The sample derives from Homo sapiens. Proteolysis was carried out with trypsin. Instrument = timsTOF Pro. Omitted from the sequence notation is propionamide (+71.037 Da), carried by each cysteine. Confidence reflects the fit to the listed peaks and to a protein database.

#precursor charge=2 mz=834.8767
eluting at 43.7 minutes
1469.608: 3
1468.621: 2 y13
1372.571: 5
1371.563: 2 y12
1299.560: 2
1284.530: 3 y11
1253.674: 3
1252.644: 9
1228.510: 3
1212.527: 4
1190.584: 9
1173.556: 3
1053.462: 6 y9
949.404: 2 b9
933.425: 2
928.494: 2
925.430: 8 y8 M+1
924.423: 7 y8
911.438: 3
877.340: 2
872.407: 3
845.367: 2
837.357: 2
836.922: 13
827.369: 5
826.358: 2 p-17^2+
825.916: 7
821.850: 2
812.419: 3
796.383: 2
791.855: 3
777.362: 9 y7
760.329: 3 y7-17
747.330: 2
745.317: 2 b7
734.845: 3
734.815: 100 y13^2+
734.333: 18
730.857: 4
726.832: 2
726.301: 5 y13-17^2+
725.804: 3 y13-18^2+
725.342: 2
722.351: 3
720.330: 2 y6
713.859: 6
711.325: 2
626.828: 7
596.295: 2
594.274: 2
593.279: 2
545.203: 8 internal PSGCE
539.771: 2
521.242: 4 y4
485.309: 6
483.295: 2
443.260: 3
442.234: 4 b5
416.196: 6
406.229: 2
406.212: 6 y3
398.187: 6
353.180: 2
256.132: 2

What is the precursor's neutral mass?
Using (m/z − 1.00728) × 2, the mass is 1667.739 Da.

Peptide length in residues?
A total of 15 residues.

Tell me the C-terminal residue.
K = lysine.

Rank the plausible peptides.
SLPSGCEFGQADMQK (0.99)

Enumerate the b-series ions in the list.
b5, b7 and b9.